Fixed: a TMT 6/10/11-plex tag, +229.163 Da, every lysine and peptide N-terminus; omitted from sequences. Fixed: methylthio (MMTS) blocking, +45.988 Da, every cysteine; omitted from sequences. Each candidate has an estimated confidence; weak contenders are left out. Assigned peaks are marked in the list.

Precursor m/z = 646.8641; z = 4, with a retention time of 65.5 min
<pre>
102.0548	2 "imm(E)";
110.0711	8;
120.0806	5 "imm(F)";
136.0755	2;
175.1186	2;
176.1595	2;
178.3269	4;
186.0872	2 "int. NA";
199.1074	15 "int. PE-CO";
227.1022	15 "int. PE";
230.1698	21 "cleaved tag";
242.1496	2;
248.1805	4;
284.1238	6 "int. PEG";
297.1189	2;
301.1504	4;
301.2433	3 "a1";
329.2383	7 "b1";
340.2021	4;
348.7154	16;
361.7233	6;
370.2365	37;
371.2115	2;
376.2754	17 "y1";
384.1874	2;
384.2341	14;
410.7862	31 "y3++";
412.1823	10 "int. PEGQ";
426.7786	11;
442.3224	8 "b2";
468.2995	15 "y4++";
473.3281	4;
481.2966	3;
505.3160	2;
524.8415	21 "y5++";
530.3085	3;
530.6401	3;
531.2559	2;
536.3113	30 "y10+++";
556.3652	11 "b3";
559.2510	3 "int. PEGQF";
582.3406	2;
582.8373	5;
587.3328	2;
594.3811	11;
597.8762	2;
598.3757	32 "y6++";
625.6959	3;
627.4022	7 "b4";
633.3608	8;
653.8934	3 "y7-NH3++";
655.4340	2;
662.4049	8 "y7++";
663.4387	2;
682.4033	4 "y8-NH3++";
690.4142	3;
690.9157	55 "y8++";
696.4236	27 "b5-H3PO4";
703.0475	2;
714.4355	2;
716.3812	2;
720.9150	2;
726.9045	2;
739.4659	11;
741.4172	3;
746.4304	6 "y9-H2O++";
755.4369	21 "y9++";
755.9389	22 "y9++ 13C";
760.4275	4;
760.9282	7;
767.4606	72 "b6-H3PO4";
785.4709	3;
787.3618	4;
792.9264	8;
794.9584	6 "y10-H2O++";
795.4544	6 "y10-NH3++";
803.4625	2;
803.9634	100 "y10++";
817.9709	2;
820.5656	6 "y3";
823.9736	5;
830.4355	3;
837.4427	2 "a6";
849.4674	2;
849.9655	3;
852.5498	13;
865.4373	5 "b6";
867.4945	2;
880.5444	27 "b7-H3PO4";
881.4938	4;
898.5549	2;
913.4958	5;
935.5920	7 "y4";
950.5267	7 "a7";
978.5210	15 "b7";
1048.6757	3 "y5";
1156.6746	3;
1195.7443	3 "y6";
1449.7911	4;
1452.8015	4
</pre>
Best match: VLNAS[Phospho]AIPEGQFIDSKK, confident, 99%
Chemical formula: C105[13C]12H194N24[15N]3O35P | Calculated mass: 2583.4282 Da | Precursor error: -0.3 ppm | Cleavages seen: 14 of 16 | Residues the ladder does not order: S5-A6, S15-K16

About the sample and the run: The sample originates from Mus musculus. Conditions of this sample: strain: C57BL/6J; material: quadriceps muscle; extract: TiO2 phosphopeptide enrichment (acetyl-lysine flow-through); sex: male; mixed groups: young, aged, aged + Corylin, pooled reference. Peptides were generated by digestion with trypsin. The instrument in this experiment was Orbitrap Fusion Lumos.